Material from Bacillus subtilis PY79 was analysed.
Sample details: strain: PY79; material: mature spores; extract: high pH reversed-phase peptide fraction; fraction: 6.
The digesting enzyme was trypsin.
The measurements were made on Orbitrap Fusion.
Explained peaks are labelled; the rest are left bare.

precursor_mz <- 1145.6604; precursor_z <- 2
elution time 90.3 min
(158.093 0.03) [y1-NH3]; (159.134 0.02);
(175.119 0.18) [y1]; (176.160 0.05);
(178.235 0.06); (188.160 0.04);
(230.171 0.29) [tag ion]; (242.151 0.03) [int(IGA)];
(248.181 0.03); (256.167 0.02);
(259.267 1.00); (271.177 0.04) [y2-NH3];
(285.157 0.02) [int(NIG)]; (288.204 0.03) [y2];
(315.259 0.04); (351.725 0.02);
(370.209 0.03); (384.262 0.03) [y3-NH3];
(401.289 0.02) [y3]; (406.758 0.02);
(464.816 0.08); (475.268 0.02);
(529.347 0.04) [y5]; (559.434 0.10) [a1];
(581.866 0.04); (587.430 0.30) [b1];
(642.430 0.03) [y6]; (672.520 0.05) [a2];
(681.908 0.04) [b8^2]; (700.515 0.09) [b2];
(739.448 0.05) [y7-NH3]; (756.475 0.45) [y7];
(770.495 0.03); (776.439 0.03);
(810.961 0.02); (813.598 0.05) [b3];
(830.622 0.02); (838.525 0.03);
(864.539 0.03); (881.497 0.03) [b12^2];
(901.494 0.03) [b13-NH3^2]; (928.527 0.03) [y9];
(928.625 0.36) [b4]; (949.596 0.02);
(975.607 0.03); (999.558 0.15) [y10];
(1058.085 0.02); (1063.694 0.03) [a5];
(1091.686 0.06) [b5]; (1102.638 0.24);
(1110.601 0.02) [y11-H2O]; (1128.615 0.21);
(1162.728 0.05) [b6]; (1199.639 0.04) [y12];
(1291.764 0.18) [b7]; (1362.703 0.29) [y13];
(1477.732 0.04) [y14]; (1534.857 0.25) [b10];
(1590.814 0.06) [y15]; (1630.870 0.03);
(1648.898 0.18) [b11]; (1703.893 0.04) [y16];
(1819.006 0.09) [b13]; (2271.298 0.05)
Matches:
1. [+229.1629]-K[+229.1629]LLDYAEAGDNIGALLR: 0.99
PTMs: a TMT 6/10/11-plex tag on the N-terminus and a TMT 6/10/11-plex tag on K1 | Molecular formula: C97[13C]8H174N24[15N]2O30 | Calculated mass: 2289.3098 Da | Precursor mass error: -1.6 ppm | Backbone bonds with an ion: 15 of 16 | Observed mass: 2289.306 Da | Residues whose order the peaks leave open: G9-D10